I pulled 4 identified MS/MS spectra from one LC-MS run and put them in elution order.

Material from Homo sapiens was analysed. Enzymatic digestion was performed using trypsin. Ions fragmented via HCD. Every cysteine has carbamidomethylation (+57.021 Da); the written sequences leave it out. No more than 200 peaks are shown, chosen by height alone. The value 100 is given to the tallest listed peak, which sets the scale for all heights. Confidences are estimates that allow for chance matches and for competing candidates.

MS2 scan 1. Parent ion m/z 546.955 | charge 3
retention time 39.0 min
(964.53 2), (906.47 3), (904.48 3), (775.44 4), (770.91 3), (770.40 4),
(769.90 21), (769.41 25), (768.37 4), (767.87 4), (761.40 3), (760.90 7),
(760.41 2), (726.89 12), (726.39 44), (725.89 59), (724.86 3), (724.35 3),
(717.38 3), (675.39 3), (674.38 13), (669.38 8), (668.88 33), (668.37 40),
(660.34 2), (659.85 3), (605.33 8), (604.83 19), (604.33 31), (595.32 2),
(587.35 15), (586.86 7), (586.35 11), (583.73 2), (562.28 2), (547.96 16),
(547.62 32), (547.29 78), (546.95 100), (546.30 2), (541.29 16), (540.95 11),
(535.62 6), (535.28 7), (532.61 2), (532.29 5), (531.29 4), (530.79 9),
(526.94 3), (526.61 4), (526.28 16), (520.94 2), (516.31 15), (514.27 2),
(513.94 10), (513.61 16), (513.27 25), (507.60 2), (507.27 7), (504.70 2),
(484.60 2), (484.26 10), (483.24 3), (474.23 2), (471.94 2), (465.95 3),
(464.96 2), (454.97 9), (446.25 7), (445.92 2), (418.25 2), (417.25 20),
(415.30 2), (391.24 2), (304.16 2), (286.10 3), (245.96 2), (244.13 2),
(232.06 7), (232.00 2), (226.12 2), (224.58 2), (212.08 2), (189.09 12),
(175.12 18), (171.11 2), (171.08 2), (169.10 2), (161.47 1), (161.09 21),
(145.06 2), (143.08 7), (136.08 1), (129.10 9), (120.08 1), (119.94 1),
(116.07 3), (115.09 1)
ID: TSDKFRETSAVLER - 99%
Interpreted peaks:
| m/z | ion |
|---|---|
| 120.08 | immonium F |
| 161.09 | a2 |
| 171.08 | b2-H2O |
| 171.11 | int. AV |
| 175.12 | y1 |
| 189.09 | b2 |
| 244.13 | int. DK |
| 286.10 | b3-H2O |
| 304.16 | y2 |
| 417.25 | y3 |
| 418.25 | y3 isotope |
| 445.92 | y11 3+ |
| 474.23 | b8-H2O 2+ |
| 483.24 | b8 2+ |
| 484.26 | y12 3+ |
| 484.60 | y12 3+ isotope |
| 513.27 | y13 3+ |
| 513.61 | y13 3+ isotope |
| 513.94 | y13 3+ 2nd isotope |
| 514.27 | y13 3+ 3rd isotope |
| 516.31 | y4 |
| 530.79 | y9 2+ |
| 531.29 | y9 2+ isotope |
| 540.95 | prec-H2O 3+ |
| 541.29 | prec-H2O 3+ isotope |
| 546.95 | prec 3+ |
| 547.29 | prec 3+ isotope |
| 547.62 | prec 3+ 2nd isotope |
| 547.96 | prec 3+ 3rd isotope |
| 562.28 | b10 2+ |
| 587.35 | y5 |
| 595.32 | y10-H2O 2+ |
| 604.33 | y10 2+ |
| 604.83 | y10 2+ isotope |
| 605.33 | y10 2+ 2nd isotope |
| 668.37 | y11 2+ |
| 668.88 | y11 2+ isotope |
| 669.38 | y11 2+ 2nd isotope |
| 674.38 | y6 |
| 675.39 | y6 isotope |
| 717.38 | b6-H2O |
| 724.35 | b13-NH3 2+ |
| 724.86 | b13-NH3 2+ isotope |
| 725.89 | y12 2+ |
| 726.39 | y12 2+ isotope |
| 726.89 | y12 2+ 2nd isotope |
| 760.41 | y13-H2O 2+ |
| 760.90 | y13-NH3 2+ |
| 761.40 | y13-NH3 2+ isotope |
| 769.41 | y13 2+ |
| 769.90 | y13 2+ isotope |
| 770.40 | y13 2+ 2nd isotope |
| 770.91 | y13 2+ 3rd isotope |
| 775.44 | y7 |
| 904.48 | y8 |

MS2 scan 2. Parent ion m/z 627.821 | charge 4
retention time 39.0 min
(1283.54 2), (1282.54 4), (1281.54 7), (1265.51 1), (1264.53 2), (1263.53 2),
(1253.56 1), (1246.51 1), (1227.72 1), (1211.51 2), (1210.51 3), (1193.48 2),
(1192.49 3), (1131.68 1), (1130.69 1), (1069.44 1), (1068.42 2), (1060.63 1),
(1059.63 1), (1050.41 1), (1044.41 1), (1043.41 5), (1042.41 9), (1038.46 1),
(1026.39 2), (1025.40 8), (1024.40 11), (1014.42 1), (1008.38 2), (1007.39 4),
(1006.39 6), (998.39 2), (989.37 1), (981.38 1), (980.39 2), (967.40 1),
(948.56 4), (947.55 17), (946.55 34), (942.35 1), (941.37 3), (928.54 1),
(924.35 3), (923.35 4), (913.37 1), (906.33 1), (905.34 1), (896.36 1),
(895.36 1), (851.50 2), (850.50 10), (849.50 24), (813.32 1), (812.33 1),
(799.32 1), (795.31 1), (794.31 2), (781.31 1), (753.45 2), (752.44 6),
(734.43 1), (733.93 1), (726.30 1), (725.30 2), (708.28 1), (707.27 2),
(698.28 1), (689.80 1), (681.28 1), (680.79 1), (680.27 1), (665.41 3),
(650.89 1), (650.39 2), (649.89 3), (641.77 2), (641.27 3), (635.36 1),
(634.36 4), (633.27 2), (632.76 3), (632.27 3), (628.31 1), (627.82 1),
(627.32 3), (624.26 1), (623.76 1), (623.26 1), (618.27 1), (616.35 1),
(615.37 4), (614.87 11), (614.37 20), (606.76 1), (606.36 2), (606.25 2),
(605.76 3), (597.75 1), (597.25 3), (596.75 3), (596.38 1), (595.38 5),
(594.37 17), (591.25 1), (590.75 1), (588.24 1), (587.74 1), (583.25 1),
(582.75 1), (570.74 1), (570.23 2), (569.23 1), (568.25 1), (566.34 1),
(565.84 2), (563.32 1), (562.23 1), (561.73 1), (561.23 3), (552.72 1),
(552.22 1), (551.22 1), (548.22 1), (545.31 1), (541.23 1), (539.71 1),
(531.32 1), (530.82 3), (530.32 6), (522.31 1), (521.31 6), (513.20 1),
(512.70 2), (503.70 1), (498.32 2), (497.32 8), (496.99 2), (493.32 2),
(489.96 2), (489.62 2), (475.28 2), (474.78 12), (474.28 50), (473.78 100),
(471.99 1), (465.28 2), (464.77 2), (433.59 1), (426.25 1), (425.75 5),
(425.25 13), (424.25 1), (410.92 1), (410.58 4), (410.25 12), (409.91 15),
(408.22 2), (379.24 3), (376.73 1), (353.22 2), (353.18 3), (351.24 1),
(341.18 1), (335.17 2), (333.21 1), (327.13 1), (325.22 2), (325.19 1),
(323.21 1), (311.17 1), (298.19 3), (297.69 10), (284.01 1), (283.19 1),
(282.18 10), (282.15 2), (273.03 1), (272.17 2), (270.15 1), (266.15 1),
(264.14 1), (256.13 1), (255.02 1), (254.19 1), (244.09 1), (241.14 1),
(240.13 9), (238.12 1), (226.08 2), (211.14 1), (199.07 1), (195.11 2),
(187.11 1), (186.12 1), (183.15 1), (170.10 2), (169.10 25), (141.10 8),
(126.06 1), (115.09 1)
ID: ENTENHSETPAAPALPPSAPPKPR - 99%
Interpreted peaks:
| m/z | ion |
|---|---|
| 141.10 | int. PA-CO |
| 169.10 | int. PA |
| 170.10 | int. PA isotope |
| 183.15 | int. LP-CO |
| 195.11 | int. PP |
| 211.14 | int. LP |
| 226.08 | b2-H2O |
| 238.12 | int. PSA-H2O |
| 240.13 | int. PAA |
| 241.14 | int. PAA isotope |
| 244.09 | b2 |
| 256.13 | int. PSA |
| 264.14 | int. PPS-H2O |
| 266.15 | int. APP |
| 270.15 | int. TPA |
| 272.17 | y2 |
| 282.15 | int. PPS |
| 282.18 | int. PAL |
| 283.19 | int. PAL isotope |
| 297.69 | y5 2+ |
| 298.19 | y5 2+ isotope |
| 311.17 | int. AAPA |
| 323.21 | int. PPK |
| 327.13 | b3-H2O |
| 333.21 | y6 2+ |
| 341.18 | int. TPAA |
| 353.18 | int. PPSA |
| 353.22 | int. APAL |
| 376.73 | y7 2+ |
| 379.24 | int. PALP |
| 408.22 | int. PAAPA |
| 409.91 | y12 3+ |
| 410.25 | y12 3+ isotope |
| 410.58 | y12 3+ 2nd isotope |
| 410.92 | y12 3+ 3rd isotope |
| 425.25 | y8 2+ |
| 425.75 | y8 2+ isotope |
| 426.25 | y8 2+ 2nd isotope |
| 433.59 | y13 3+ |
| 464.77 | y9-H2O 2+ |
| 465.28 | y9-H2O 2+ isotope |
| 473.78 | y9 2+ |
| 474.28 | y9 2+ isotope |
| 474.78 | y9 2+ 2nd isotope |
| 475.28 | y9 2+ 3rd isotope |
| 489.62 | y15 3+ |
| 489.96 | y15 3+ isotope |
| 497.32 | y4 |
| 498.32 | y4 isotope |
| 512.70 | b9-H2O 2+ |
| 513.20 | b9-H2O 2+ isotope |
| 521.31 | y10-H2O 2+ |
| 530.32 | y10 2+ |
| 530.82 | y10 2+ isotope |
| 531.32 | y10 2+ 2nd isotope |
| 561.23 | b10-H2O 2+ |
| 561.73 | b10-H2O 2+ isotope |
| 562.23 | b10-H2O 2+ 2nd isotope |
| 563.32 | int. PALPPS |
| 565.84 | y11 2+ |
| 566.34 | y11 2+ isotope |
| 570.23 | b10 2+ |
| 570.74 | b10 2+ isotope |
| 594.37 | y5 |
| 595.38 | y5 isotope |
| 596.38 | y5 2nd isotope |
| 596.75 | b11-H2O 2+ |
| 597.25 | b11-H2O 2+ isotope |
| 597.75 | b11-H2O 2+ 2nd isotope |
| 605.76 | b11 2+ |
| 606.25 | b11 2+ isotope |
| 606.76 | b11 2+ 2nd isotope |
| 614.37 | y12 2+ |
| 614.87 | y12 2+ isotope |
| 615.37 | y12 2+ 2nd isotope |
| 627.82 | prec 4+ |
| 632.27 | b12-H2O 2+ |
| 632.76 | b12-NH3 2+ |
| 633.27 | b12-NH3 2+ isotope |
| 641.27 | b12 2+ |
| 641.77 | b12 2+ isotope |
| 649.89 | y13 2+ |
| 650.39 | y13 2+ isotope |
| 650.89 | y13 2+ 2nd isotope |
| 665.41 | y6 |
| 680.79 | b13-H2O 2+ |
| 681.28 | b13-NH3 2+ |
| 689.80 | b13 2+ |
| 707.27 | b6-H2O |
| 708.28 | b6-H2O isotope |
| 733.93 | y15 2+ |
| 734.43 | y7-H2O |
| 752.44 | y7 |
| 753.45 | y7 isotope |
| 794.31 | b7-H2O |
| 795.31 | b7-H2O isotope |
| 812.33 | b7 |
| 849.50 | y8 |
| 850.50 | y8 isotope |
| 851.50 | y8 2nd isotope |
| 913.37 | a8 |
| 923.35 | b8-H2O |
| 928.54 | y9-H2O |
| 941.37 | b8 |
| 946.55 | y9 |
| 947.55 | y9 isotope |
| 948.56 | y9 2nd isotope |
| 1014.42 | a9 |
| 1024.40 | b9-H2O |
| 1025.40 | b9-H2O isotope |
| 1026.39 | b9-H2O 2nd isotope |
| 1042.41 | b9 |
| 1043.41 | b9 isotope |
| 1044.41 | b9 2nd isotope |
| 1059.63 | y10 |
| 1060.63 | y10 isotope |
| 1192.49 | b11-H2O |
| 1210.51 | b11 |
| 1211.51 | b11 isotope |
| 1227.72 | y12 |
| 1263.53 | b12-H2O |
| 1264.53 | b12-H2O isotope |
| 1281.54 | b12 |
| 1282.54 | b12 isotope |
| 1283.54 | b12 2nd isotope |

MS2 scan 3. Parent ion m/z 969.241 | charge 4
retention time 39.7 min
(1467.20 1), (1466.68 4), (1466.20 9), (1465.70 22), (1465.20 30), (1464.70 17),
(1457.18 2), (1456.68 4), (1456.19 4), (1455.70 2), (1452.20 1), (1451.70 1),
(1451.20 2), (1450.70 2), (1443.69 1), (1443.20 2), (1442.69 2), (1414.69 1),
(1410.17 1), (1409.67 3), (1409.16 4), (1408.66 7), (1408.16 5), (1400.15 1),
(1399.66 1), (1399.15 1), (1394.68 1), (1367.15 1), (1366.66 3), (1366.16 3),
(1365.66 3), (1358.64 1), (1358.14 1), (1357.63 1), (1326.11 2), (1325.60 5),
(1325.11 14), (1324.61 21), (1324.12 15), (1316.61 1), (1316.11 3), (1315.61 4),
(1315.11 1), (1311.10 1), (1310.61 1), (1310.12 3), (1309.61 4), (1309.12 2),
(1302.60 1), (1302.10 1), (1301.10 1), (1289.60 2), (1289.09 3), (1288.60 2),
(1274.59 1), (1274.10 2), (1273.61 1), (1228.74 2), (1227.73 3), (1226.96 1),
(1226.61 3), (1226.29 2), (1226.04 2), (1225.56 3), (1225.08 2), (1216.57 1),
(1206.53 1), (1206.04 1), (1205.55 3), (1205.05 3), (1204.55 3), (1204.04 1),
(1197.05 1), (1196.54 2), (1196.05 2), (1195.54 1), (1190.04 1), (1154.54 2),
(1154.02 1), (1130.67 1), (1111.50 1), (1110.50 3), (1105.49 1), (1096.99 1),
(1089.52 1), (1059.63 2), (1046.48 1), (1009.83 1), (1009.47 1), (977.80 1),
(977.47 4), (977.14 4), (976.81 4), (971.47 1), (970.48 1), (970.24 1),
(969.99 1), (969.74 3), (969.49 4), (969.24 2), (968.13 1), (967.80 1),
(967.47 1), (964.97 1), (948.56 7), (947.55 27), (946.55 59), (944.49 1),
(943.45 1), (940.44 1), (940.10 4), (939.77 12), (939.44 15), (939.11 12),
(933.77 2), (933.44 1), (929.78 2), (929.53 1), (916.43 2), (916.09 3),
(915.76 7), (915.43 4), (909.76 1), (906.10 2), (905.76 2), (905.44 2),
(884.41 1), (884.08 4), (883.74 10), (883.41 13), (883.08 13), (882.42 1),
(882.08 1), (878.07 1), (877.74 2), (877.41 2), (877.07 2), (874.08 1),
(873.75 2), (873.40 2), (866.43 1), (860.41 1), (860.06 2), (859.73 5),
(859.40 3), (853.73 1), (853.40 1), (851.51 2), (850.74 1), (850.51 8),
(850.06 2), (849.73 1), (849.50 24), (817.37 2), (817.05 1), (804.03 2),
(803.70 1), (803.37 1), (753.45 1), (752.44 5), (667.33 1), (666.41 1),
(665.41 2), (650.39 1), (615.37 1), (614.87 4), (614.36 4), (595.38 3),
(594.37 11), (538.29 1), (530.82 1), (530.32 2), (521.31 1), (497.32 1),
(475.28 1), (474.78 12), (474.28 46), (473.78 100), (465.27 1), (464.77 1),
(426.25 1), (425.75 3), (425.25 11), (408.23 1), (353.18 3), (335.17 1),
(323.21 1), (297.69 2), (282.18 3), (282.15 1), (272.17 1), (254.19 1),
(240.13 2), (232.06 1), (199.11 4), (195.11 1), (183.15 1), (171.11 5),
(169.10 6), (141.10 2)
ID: TPPLEEQAEDKKENTENHSETPAAPALPPSAPPKPR - 90%
Interpreted peaks:
| m/z | ion |
|---|---|
| 141.10 | int. PA-CO |
| 169.10 | int. PA |
| 171.11 | a2 |
| 195.11 | int. PP |
| 199.11 | b2 |
| 240.13 | int. PAA |
| 272.17 | y2 |
| 282.15 | int. PPS |
| 282.18 | int. PAL |
| 297.69 | y5 2+ |
| 323.21 | int. PPK |
| 353.18 | int. PPSA |
| 408.23 | int. PAAPA |
| 425.25 | y8 2+ |
| 425.75 | y8 2+ isotope |
| 426.25 | y8 2+ 2nd isotope |
| 464.77 | y9-H2O 2+ |
| 465.27 | y9-H2O 2+ isotope |
| 473.78 | y9 2+ |
| 474.28 | y9 2+ isotope |
| 474.78 | y9 2+ 2nd isotope |
| 475.28 | y9 2+ 3rd isotope |
| 497.32 | y4 |
| 521.31 | int. PAAPAL |
| 530.32 | y10 2+ |
| 530.82 | y10 2+ isotope |
| 538.29 | b5 |
| 594.37 | y5 |
| 595.38 | y5 isotope |
| 614.36 | y12 2+ |
| 614.87 | y12 2+ isotope |
| 615.37 | y12 2+ 2nd isotope |
| 665.41 | y6 |
| 666.41 | y6 isotope |
| 667.33 | b6 |
| 752.44 | y7 |
| 753.45 | y7 isotope |
| 803.37 | b21 3+ |
| 803.70 | b21 3+ isotope |
| 804.03 | b21 3+ 2nd isotope |
| 849.50 | y8 |
| 850.51 | y8 isotope |
| 851.51 | y8 2nd isotope |
| 859.40 | b23 3+ |
| 859.73 | b23 3+ isotope |
| 860.06 | b23 3+ 2nd isotope |
| 866.43 | b8 |
| 883.08 | b24 3+ |
| 883.41 | b24 3+ isotope |
| 883.74 | b24 3+ 2nd isotope |
| 884.08 | b24 3+ 3rd isotope |
| 915.43 | b25 3+ |
| 915.76 | b25 3+ isotope |
| 916.09 | b25 3+ 2nd isotope |
| 916.43 | b25 3+ 3rd isotope |
| 929.53 | y9-NH3 |
| 939.11 | b26 3+ |
| 939.44 | b26 3+ isotope |
| 939.77 | b26 3+ 2nd isotope |
| 940.10 | b26 3+ 3rd isotope |
| 946.55 | y9 |
| 947.55 | y9 isotope |
| 948.56 | y9 2nd isotope |
| 969.24 | prec 4+ |
| 969.49 | prec 4+ isotope |
| 969.74 | prec 4+ 2nd isotope |
| 969.99 | prec 4+ 3rd isotope |
| 976.81 | b27 3+ |
| 977.14 | b27 3+ isotope |
| 977.47 | b27 3+ 2nd isotope |
| 977.80 | b27 3+ 3rd isotope |
| 1059.63 | y10 |
| 1110.50 | b10 |
| 1111.50 | b10 isotope |
| 1130.67 | y11 |
| 1154.02 | b20 2+ |
| 1195.54 | b21-H2O 2+ |
| 1196.05 | b21-NH3 2+ |
| 1196.54 | b21-NH3 2+ isotope |
| 1197.05 | b21-NH3 2+ 2nd isotope |
| 1204.55 | b21 2+ |
| 1205.05 | b21 2+ isotope |
| 1205.55 | b21 2+ 2nd isotope |
| 1206.04 | b21 2+ 3rd isotope |
| 1227.73 | y12 |
| 1228.74 | y12 isotope |
| 1288.60 | b23 2+ |
| 1315.11 | b24-H2O 2+ |
| 1315.61 | b24-NH3 2+ |
| 1316.11 | b24-NH3 2+ isotope |
| 1316.61 | b24-NH3 2+ 2nd isotope |
| 1324.12 | b24 2+ |
| 1324.61 | b24 2+ isotope |
| 1325.11 | b24 2+ 2nd isotope |
| 1325.60 | b24 2+ 3rd isotope |
| 1399.15 | b26-H2O 2+ |
| 1399.66 | b26-H2O 2+ isotope |
| 1400.15 | b26-H2O 2+ 2nd isotope |
| 1408.16 | b26 2+ |
| 1408.66 | b26 2+ isotope |
| 1409.16 | b26 2+ 2nd isotope |
| 1409.67 | b26 2+ 3rd isotope |
| 1455.70 | b27-H2O 2+ |
| 1456.19 | b27-NH3 2+ |
| 1456.68 | b27-NH3 2+ isotope |
| 1457.18 | b27-NH3 2+ 2nd isotope |
| 1464.70 | b27 2+ |
| 1465.20 | b27 2+ isotope |
| 1465.70 | b27 2+ 2nd isotope |
| 1466.20 | b27 2+ 3rd isotope |

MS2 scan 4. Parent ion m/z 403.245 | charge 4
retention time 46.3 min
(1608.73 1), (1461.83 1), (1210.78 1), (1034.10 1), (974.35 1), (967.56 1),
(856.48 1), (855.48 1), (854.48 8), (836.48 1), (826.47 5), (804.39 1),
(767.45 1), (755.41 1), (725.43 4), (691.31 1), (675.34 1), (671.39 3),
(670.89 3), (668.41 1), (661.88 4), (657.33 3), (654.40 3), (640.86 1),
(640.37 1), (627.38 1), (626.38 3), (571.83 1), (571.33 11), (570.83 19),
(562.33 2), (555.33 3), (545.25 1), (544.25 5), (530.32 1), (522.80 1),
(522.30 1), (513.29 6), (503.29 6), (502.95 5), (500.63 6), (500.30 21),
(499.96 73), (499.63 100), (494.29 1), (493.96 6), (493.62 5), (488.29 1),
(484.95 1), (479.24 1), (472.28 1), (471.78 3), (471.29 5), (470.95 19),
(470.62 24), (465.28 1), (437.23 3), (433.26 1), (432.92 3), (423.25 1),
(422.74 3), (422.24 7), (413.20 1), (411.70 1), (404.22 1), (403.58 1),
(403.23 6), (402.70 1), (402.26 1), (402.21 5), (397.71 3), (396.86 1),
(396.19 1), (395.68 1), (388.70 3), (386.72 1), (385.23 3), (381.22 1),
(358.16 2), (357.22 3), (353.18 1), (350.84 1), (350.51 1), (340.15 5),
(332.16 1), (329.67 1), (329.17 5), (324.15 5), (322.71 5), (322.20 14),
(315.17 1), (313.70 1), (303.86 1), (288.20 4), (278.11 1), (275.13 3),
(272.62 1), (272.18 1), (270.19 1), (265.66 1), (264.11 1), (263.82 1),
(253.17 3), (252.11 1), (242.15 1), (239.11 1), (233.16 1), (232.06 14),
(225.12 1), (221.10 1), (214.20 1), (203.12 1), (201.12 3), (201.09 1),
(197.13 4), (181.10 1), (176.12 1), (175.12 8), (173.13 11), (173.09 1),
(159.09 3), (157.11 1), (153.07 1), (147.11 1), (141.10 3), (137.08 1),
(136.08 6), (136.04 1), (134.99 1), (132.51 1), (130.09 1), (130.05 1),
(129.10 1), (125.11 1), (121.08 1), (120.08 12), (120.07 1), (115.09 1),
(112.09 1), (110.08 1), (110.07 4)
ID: LSLRPTVAELQARR - 99%
Interpreted peaks:
| m/z | ion |
|---|---|
| 112.09 | immonium R-NH3 |
| 157.11 | y1-H2O |
| 173.09 | int. AE-CO |
| 173.13 | a2 |
| 175.12 | y1 |
| 176.12 | y1 isotope |
| 201.09 | int. AE |
| 201.12 | b2 |
| 242.15 | int. LQ |
| 265.66 | y4 2+ |
| 270.19 | int. LR |
| 322.20 | y5 2+ |
| 322.71 | y5 2+ isotope |
| 357.22 | int. SLR |
| 385.23 | y3-NH3 |
| 386.72 | y6 2+ |
| 422.24 | y7 2+ |
| 422.74 | y7 2+ isotope |
| 423.25 | y7 2+ 2nd isotope |
| 432.92 | y11 3+ |
| 433.26 | y11 3+ isotope |
| 470.62 | y12 3+ |
| 470.95 | y12 3+ isotope |
| 471.29 | y12 3+ 2nd isotope |
| 471.78 | y8 2+ |
| 472.28 | y8 2+ isotope |
| 499.63 | y13 3+ |
| 499.96 | y13 3+ isotope |
| 500.30 | y13 3+ 2nd isotope |
| 500.63 | y13 3+ 3rd isotope |
| 513.29 | y4-NH3 |
| 522.30 | y9 2+ |
| 522.80 | y9 2+ isotope |
| 530.32 | y4 |
| 570.83 | y10 2+ |
| 571.33 | y10 2+ isotope |
| 571.83 | y10 2+ 2nd isotope |
| 626.38 | y5-NH3 |
| 640.37 | b12 2+ |
| 668.41 | b6 |
| 755.41 | y6-NH3 |
| 967.56 | b9 |